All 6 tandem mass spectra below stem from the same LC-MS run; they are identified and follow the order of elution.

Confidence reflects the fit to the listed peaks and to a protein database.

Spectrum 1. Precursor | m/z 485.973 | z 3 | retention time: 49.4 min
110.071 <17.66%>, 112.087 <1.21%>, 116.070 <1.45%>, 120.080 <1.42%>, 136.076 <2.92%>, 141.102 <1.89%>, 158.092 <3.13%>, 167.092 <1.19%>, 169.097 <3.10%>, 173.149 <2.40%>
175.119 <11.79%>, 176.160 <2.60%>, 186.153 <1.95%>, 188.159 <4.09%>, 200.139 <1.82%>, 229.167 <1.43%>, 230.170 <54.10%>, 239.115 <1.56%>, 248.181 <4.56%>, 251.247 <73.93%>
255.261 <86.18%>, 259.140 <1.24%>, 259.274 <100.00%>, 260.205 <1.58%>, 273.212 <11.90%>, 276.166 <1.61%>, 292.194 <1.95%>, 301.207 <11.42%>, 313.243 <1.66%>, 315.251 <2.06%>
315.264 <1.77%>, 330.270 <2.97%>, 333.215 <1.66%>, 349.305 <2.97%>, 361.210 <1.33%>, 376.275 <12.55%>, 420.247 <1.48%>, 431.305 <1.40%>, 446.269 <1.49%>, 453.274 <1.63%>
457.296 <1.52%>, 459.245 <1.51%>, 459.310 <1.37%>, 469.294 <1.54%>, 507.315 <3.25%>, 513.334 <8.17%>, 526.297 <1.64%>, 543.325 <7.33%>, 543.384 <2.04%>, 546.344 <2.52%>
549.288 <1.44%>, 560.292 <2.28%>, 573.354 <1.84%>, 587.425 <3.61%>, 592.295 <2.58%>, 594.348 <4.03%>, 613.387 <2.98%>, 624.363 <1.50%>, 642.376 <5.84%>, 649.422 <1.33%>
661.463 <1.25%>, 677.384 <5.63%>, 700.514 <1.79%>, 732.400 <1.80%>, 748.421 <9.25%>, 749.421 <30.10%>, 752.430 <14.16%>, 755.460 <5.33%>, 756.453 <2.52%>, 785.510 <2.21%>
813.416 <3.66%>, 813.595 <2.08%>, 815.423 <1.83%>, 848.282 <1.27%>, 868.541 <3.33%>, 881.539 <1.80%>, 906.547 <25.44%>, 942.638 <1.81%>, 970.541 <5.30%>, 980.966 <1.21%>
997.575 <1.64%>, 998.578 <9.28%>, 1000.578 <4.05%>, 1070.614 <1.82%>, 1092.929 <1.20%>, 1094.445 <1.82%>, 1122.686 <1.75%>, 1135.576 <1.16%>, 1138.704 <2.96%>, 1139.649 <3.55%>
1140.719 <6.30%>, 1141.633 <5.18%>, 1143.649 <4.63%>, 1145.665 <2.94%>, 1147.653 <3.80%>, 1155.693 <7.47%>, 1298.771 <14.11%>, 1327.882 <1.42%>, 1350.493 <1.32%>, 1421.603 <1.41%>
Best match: [+229.1629]-APASK[+229.1629]PAVTR, probable, 90%
Explained peaks:
  112.087 immonium R-NH3
  158.092 y1-NH3
  175.119 y1
  230.170 tag ion
  259.140 y2-NH3
  273.212 a1
  276.166 y2
  301.207 b1
  446.269 y4
  457.296 b5^2
  469.294 b3
  526.297 y5-NH3
  543.325 y5
  1155.693 y9

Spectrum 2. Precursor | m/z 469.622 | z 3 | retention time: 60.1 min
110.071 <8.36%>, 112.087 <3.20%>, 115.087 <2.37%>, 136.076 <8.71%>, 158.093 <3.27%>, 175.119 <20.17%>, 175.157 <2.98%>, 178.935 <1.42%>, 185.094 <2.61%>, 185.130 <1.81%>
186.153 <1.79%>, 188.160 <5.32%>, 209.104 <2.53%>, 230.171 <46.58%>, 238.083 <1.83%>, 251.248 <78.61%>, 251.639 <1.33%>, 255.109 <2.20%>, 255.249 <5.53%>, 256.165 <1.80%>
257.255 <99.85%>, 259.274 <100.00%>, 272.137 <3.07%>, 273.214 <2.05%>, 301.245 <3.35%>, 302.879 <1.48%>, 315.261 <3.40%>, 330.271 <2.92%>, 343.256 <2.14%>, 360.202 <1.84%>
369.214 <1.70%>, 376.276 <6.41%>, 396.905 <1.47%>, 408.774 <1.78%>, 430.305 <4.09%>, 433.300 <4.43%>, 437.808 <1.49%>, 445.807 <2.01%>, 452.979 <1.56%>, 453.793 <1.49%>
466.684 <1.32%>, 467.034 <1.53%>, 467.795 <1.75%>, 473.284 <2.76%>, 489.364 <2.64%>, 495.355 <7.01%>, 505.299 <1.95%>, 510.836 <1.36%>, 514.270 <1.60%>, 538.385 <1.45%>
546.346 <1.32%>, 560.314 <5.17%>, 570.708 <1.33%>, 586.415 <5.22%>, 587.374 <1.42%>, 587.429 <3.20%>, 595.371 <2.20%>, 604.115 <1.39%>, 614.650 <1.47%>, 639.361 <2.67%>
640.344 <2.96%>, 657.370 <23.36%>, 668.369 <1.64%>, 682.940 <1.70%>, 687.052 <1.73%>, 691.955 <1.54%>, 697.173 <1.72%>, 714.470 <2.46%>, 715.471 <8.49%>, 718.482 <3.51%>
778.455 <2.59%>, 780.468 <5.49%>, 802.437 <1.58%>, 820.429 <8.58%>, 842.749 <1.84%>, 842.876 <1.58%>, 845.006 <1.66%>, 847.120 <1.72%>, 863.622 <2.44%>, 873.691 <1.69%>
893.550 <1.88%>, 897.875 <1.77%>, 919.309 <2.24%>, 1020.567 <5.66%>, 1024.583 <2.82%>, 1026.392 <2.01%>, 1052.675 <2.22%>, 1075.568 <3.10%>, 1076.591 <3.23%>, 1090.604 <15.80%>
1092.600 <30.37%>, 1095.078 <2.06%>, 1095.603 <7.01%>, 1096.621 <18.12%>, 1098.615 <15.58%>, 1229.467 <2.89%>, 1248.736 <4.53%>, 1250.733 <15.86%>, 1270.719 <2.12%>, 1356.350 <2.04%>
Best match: [+229.1629]-K[+229.1629]YPSIANR, probable, 90%
Explained peaks:
  112.087 immonium R-NH3
  136.076 immonium Y
  158.093 y1-NH3
  175.119 y1
  230.171 tag ion
  272.137 y2-NH3
  360.202 y3
  467.795 b4^2
  473.284 y4
  560.314 y5
  587.429 b1
  639.361 y6-H2O
  640.344 y6-NH3
  657.370 y6
  820.429 y7

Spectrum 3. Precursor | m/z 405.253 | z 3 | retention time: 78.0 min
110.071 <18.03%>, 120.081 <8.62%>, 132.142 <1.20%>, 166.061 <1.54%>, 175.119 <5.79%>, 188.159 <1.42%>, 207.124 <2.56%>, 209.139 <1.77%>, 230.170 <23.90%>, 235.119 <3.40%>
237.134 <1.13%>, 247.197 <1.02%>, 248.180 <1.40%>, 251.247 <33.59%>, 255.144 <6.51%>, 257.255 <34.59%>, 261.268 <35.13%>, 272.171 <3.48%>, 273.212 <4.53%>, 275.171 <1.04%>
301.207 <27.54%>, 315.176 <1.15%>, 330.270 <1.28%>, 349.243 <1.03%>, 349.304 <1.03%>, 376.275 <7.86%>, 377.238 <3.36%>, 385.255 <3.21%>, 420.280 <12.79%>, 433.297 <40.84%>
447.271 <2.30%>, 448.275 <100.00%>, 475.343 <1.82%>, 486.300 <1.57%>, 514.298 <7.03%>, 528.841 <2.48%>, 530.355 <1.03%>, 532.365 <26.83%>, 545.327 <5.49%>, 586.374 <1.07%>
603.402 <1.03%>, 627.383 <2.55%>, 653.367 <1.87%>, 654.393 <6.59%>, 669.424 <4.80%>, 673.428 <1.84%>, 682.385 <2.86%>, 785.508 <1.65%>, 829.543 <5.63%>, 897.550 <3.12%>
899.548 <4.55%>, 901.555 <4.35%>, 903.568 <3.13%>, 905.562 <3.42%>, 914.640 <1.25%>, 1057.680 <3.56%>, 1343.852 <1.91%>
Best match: [+229.1629]-AFPHVGK[+229.1629], confident, 99%
Explained peaks:
  110.071 immonium H
  120.081 immonium F
  207.124 internal PH-CO
  209.139 internal HV-CO
  230.170 tag ion
  235.119 internal PH
  237.134 internal HV
  273.212 a1
  301.207 b1
  376.275 y1
  420.280 a2
  433.297 y2
  448.275 b2
  532.365 y3
  545.327 b3
  654.393 a4
  669.424 y4
  682.385 b4

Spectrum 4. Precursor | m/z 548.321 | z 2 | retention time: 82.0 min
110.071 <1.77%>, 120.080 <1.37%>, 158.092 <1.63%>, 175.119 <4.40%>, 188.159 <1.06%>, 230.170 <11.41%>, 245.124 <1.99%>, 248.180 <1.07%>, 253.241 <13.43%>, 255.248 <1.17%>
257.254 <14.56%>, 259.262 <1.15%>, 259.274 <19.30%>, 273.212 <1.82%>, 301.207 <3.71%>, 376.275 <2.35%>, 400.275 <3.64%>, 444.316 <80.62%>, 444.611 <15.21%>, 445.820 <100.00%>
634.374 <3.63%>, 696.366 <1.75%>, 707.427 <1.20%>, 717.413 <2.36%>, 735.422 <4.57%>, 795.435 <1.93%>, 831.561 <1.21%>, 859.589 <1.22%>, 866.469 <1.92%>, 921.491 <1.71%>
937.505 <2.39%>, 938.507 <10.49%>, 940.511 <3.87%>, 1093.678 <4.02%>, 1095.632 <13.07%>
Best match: [+229.1629]-AVFSTVSR, probable, 90%
Explained peaks:
  120.080 immonium F
  158.092 y1-NH3
  175.119 y1
  230.170 tag ion
  245.124 y2-NH3
  273.212 a1
  301.207 b1
  400.275 b2
  634.374 b4
  696.366 y6
  707.427 a5
  717.413 b5-H2O
  735.422 b5
  795.435 y7
  1095.632 parent

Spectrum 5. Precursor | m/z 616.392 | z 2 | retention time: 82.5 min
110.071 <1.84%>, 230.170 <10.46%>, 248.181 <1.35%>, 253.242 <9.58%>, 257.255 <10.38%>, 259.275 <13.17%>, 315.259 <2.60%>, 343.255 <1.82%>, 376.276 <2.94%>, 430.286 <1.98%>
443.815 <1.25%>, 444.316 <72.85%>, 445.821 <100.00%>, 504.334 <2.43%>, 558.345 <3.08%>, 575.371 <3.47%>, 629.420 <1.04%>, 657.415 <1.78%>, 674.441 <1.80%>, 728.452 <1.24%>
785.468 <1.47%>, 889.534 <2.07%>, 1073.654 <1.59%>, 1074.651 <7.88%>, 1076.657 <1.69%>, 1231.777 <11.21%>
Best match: [+229.1629]-LSQVAGAK[+229.1629], probable, 90%
Explained peaks:
  230.170 tag ion
  315.259 a1
  343.255 b1
  376.276 y1
  430.286 b2
  504.334 y3
  558.345 b3
  575.371 y4
  629.420 a4
  657.415 b4
  674.441 y5
  728.452 b5
  785.468 b6
  889.534 y7
  1231.777 parent

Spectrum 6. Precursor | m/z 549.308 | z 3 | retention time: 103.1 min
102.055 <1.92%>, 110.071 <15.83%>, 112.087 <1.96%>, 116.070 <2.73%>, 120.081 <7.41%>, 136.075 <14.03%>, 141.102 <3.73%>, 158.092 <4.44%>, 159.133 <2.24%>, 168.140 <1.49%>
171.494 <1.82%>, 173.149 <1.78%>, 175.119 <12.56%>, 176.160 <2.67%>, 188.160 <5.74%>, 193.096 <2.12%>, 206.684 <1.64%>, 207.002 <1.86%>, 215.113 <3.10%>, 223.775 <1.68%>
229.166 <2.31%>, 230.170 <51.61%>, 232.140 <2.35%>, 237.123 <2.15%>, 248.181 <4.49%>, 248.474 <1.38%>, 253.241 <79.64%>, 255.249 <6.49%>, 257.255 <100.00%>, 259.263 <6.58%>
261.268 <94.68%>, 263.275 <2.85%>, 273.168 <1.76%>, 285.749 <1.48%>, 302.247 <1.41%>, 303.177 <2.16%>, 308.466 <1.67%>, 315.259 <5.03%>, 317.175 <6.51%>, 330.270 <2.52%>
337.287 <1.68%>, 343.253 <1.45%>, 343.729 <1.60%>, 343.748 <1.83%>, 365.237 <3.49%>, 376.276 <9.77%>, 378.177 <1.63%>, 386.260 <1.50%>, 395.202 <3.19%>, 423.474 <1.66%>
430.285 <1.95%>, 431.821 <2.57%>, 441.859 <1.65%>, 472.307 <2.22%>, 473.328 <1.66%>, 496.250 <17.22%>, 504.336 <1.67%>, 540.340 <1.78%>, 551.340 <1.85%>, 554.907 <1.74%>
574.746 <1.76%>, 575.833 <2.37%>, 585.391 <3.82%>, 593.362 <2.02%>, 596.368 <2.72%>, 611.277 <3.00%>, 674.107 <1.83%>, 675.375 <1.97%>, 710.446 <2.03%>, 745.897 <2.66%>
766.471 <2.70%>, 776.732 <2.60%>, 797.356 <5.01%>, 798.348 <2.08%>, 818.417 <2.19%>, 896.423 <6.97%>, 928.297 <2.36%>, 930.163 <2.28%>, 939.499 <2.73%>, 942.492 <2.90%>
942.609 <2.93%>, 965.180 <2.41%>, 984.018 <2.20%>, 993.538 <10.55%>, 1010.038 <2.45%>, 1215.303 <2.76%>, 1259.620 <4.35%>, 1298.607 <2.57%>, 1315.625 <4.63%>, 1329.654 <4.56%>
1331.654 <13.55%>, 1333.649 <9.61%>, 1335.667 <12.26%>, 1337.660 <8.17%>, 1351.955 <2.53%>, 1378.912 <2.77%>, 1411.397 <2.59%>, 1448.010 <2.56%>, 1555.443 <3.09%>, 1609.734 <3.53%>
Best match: [+229.1629]-YK[+229.1629]VWDTYGR, probable, 90%
Explained peaks:
  112.087 immonium R-NH3
  136.075 immonium Y
  158.092 y1-NH3
  175.119 y1
  215.113 y2-NH3
  230.170 tag ion
  232.140 y2
  365.237 a1
  378.177 y3-NH3
  395.202 y3
  496.250 y4
  575.833 b5^2
  611.277 y5
  797.356 y6
  896.423 y7

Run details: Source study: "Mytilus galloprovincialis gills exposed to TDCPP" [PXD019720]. Derived from Mytilus galloprovincialis. Experimental condition: run type: fraction series; material: gills; mixed conditions: control, solvent control (acetone) and TDCPP 10 µg/L at 7 and 28 days; extract: high pH reversed-phase peptide fraction; fraction: fraction 7. Enzyme: trypsin. MS instrument: LTQ Orbitrap Elite.